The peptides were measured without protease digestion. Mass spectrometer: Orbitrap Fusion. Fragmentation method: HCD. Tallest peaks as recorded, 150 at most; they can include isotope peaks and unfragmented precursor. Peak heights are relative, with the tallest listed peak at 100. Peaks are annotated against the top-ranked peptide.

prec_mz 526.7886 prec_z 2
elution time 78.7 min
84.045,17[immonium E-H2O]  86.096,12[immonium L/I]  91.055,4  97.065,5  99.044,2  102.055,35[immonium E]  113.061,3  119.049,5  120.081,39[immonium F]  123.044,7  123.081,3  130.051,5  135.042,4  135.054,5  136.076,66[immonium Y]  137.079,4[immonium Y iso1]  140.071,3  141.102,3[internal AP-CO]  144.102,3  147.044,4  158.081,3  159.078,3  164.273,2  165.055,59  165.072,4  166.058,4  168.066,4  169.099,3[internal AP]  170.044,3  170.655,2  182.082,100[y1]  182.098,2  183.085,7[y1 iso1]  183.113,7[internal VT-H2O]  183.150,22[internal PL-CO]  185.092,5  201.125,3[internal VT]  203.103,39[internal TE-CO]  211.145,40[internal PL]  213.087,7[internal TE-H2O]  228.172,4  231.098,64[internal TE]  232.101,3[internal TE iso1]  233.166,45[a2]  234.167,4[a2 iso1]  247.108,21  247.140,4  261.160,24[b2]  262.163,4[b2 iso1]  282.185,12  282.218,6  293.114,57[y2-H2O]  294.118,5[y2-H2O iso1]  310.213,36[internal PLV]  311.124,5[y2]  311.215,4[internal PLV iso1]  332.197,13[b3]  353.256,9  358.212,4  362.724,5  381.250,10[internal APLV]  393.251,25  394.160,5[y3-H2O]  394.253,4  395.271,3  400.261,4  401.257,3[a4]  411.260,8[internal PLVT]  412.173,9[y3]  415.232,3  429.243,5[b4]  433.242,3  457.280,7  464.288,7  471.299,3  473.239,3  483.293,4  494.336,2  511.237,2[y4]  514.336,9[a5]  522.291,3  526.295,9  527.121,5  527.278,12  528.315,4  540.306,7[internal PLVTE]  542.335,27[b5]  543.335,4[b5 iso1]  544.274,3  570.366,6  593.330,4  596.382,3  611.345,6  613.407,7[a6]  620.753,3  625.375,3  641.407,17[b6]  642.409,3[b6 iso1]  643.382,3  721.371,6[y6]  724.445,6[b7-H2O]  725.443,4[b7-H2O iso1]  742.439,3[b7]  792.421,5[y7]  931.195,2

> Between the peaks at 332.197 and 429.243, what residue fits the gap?
gap=97.046; residue=proline (P); residue mass=97.053

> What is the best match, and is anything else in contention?
FLAPLVTEY 0.99

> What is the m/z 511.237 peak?
The ion observed at m/z 511.237 is y4. It represents the last 4 residues (VTEY), charge 1+.